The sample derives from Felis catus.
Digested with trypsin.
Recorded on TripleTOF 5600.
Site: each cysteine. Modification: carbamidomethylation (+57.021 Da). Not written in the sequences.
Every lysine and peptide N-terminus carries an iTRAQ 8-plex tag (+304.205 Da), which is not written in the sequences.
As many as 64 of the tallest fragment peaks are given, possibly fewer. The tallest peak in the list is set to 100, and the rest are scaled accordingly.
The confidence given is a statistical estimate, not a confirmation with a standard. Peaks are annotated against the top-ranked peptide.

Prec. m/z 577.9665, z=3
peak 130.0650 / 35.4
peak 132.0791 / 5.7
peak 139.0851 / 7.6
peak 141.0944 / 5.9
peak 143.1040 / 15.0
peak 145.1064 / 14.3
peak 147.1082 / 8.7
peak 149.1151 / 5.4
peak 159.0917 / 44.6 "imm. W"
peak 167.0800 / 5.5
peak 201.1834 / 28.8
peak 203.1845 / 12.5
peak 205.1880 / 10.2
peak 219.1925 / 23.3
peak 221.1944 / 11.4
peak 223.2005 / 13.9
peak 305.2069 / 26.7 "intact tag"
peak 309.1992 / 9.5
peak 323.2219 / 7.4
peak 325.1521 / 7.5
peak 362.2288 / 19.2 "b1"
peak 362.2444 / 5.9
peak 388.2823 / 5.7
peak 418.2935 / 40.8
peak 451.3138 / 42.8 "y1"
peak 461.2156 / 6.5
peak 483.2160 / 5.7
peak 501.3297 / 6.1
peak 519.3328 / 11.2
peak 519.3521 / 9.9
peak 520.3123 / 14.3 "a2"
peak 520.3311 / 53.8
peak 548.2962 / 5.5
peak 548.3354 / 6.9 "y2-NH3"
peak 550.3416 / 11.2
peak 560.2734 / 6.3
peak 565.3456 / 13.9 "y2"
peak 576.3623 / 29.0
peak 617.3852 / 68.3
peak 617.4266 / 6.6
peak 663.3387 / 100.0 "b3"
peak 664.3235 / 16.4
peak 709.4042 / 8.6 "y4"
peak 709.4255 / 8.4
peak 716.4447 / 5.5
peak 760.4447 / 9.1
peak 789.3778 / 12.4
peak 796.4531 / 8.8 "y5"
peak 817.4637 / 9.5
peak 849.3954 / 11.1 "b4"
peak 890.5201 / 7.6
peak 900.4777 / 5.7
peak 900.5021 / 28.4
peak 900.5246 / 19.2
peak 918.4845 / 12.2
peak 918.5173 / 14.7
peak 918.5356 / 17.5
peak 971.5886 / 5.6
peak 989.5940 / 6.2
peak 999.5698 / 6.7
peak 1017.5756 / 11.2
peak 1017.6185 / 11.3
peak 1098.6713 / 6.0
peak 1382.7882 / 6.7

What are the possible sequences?
GWDWSSGSNK [99%]